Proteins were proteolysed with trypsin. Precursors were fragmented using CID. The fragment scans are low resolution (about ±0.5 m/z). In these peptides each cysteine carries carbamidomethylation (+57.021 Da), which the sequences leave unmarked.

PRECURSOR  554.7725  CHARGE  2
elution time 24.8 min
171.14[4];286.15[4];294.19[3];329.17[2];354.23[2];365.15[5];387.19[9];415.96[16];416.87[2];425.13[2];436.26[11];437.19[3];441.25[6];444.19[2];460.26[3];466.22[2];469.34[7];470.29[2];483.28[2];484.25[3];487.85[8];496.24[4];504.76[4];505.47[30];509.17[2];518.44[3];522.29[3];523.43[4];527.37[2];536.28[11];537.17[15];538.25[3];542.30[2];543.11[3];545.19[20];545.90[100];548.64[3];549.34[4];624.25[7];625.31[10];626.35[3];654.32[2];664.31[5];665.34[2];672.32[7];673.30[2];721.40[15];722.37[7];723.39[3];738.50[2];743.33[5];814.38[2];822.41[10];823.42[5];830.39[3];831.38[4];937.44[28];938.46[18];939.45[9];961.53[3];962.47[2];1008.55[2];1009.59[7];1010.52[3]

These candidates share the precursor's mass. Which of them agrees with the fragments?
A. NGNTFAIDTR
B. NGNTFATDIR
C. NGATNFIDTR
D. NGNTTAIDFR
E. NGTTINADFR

D

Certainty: 98%
Marked peaks: {"b3": 286.15, "b4": 387.19, "y3": 437.19, "b6-NH3": 542.30, "p-H2O(2+)": 545.90, "b7-H2O": 654.32, "b7": 672.32, "b7 M+1": 673.30, "y8": 937.44, "y8 M+1": 938.46}